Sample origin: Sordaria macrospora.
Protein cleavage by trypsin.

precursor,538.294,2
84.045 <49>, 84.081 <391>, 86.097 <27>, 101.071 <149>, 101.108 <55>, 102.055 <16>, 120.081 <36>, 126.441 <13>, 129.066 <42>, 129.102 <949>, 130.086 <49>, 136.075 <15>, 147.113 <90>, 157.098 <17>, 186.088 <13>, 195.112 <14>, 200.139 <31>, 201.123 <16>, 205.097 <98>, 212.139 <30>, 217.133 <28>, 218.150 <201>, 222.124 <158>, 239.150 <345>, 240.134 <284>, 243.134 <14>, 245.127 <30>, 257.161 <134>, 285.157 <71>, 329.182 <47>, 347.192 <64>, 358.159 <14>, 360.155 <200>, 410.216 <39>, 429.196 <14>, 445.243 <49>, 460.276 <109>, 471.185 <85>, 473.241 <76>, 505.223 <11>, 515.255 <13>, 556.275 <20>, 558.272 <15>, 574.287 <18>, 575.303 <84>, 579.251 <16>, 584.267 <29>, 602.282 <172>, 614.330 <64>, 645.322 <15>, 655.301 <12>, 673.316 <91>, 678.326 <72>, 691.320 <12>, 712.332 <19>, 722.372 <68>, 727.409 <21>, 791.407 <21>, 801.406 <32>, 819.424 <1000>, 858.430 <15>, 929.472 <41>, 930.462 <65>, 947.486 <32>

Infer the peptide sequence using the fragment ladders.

Neutral precursor mass: 1074.573 Da, from m/z 538.294 at charge 2+.

Start at 19.018 (water plus a proton) and follow the y series from the C-terminus:
y1 147.113: +128.095 = K
y2 218.150: +71.037 = A
y3 347.192: +129.042 = E
y4 460.276: +113.084 = L/I
y5 575.303: +115.027 = D
y6 722.372: +147.069 = F
y7 819.424: +97.052 = P
y8 947.486: +128.062 = Q
The last y ion falls 128.09 short of MH+, which corresponds to K

b fragments, read from the N-terminus, starting with one proton (1.007):
b2 257.161: +256.154 = a gap, perhaps K + Q
b? 858.430: +601.269 = a gap, left open
b? 929.472: +71.042 = A
From: last b ion; to: whole peptide (MH+ - H2O); difference: 128.10 = K

Sequence matched: KQPFDLEAK (theoretical mass 1074.571 Da). The mass differences alone cannot distinguish L from I.

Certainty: very strong
Peaks accounted for:
- 84.05: immonium E-H2O
- 84.08: immonium K-NH3
- 86.10: immonium L/I
- 101.07: immonium Q
- 101.11: a1+
- 102.06: immonium E
- 120.08: immonium F
- 129.10: y1-H2O+
- 130.09: y1-NH3+
- 147.11: y1+
- 200.14: y2-H2O+
- 201.12: y2-NH3+
- 217.13: internal PF-CO
- 218.15: y2+
- 239.15: b2-H2O+
- 240.13: b2-NH3+
- 243.13: internal LE
- 245.13: internal PF
- 257.16: b2+
- 329.18: y3-H2O+
- 347.19: y3+
- 358.16: internal DLE
- 360.16: internal PFD
- 410.22: y7++
- 429.20: internal DLEA
- 460.28: y4+
- 473.24: internal PFDL
- 558.27: y5-NH3+
- 575.30: y5+
- 602.28: internal PFDLE
- 673.32: internal PFDLEA
- 722.37: y6+
- 801.41: y7-H2O+
- 819.42: y7+
- 858.43: b7+
- 929.47: b8+
- 930.46: y8-NH3+
- 947.49: y8+
Apparently also in the isolation window: VGQIVQEM[Oxidation]R, charge 2, m/z 538.28; its peaks: b2+ 157.10, b3+ 285.16, y4+ 579.25, y5+ 678.33, y6+ 791.41